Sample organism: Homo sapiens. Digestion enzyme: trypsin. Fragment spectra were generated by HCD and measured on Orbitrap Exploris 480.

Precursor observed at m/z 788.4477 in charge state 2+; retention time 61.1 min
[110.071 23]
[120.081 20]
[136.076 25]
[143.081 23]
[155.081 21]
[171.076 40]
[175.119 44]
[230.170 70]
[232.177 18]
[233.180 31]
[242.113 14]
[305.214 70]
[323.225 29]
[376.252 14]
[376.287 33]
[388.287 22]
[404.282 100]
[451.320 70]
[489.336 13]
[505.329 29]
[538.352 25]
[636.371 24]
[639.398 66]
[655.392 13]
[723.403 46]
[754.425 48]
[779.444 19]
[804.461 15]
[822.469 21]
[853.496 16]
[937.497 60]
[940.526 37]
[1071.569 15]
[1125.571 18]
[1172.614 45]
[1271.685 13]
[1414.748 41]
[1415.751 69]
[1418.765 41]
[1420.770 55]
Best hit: [TMTpro]-VTMSVDTSK[TMTpro] (prob. 0.99)
Modified residues: a TMTpro tag on the N-terminus and a TMTpro tag on K9
Calculated monoisotopic mass: 1574.8835 Da
Error: -1.7 ppm
Bonds covered: 8 of 8
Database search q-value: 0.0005
Protein: Immunoglobulin heavy variable 4-28 (IGHV4-28, A0A0C4DH34)
Residues: 87-95
Precursor neutral mass: 1574.881 Da
Residues the ladder does not order: none
Interpreted peaks:
y1	451.320
y2	538.352
y3	639.398
y4	754.425
y5	853.496
y6	940.526
y7	1071.569
y8	1172.614
b1	404.282
b2	505.329
b3	636.371
b4	723.403
b5	822.469
b6	937.497
b8	1125.571
b5-H2O	804.461
a1	376.287
precursor-H2O^2	779.444
intact tag	305.214